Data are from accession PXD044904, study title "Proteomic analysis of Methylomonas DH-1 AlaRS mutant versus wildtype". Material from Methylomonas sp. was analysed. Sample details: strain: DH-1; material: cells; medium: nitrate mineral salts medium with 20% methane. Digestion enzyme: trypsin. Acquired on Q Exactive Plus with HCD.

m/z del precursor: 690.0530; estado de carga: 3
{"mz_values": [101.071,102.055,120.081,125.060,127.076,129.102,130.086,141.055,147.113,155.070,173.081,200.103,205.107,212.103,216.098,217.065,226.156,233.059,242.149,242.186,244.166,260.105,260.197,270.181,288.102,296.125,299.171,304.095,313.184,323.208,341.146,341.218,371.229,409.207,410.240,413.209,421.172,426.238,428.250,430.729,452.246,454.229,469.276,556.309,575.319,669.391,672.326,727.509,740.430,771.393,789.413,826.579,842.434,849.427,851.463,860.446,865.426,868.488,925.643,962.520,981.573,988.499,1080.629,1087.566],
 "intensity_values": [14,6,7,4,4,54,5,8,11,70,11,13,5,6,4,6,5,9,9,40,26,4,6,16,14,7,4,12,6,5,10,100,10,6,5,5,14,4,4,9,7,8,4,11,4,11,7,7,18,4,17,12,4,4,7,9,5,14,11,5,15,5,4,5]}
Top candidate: (cam)-VLTGFDVAQVLQALSQPPK
Reliability: favoured, 70%
Identified fragments:
mz,ion
341.22,y3
129.10,a1
242.19,a2
244.17,y2
740.43,y7
789.41,b7
270.18,b2
981.57,y9
101.07,imm Q
868.49,y8
421.17,int. TGFD
200.10,int. AQ
147.11,y1
669.39,y6
556.31,y5
371.23,b3
242.15,int. LQ
860.45,b8
120.08,imm F
851.46,y8-NH3
452.25,y4-NH3
323.21,y3-H2O
226.16,y2-H2O
410.24,b4-H2O
130.09,y1-NH3
216.10,int. SQ
299.17,int. VAQ
426.24,y8-NH3^2
842.43,b8-H2O
469.28,y4
575.32,b5
428.25,b4